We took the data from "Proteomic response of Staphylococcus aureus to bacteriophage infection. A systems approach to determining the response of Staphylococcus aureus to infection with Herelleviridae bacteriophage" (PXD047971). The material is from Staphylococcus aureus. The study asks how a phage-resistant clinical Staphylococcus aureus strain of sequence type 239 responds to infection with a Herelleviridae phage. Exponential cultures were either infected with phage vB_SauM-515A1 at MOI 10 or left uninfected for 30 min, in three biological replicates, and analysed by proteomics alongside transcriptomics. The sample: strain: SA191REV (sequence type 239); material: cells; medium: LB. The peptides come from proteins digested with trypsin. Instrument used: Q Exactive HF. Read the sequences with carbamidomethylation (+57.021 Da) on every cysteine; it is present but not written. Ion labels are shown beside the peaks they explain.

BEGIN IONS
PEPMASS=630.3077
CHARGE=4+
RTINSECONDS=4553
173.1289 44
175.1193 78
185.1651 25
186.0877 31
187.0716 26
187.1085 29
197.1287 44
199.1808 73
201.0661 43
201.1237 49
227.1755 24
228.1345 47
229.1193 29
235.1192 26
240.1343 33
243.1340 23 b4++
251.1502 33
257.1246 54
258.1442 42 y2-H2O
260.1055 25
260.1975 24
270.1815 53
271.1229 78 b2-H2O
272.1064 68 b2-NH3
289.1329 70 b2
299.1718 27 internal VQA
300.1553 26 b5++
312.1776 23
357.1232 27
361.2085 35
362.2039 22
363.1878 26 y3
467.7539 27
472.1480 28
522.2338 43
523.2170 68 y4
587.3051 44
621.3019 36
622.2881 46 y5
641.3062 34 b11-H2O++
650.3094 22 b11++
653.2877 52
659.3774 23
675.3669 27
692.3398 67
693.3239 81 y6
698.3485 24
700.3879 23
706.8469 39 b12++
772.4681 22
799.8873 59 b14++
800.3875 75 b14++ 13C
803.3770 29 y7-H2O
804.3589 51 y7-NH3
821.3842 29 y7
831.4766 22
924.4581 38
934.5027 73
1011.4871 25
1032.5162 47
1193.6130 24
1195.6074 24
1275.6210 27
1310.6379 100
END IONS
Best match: CKPVNTFVHESLADVQAVCSQ[+0.9840]K
Assignment confidence: 80%
Alternatives: CKPVNTFVHESLADVQ[+0.9840]AVCSQK (15%)
Same sequence; the site is what is uncertain.
Protein match: Ribonuclease pancreatic (RNASE1, P61823)
Protein positions: 66-87
Neutral mass: 2517.202 Da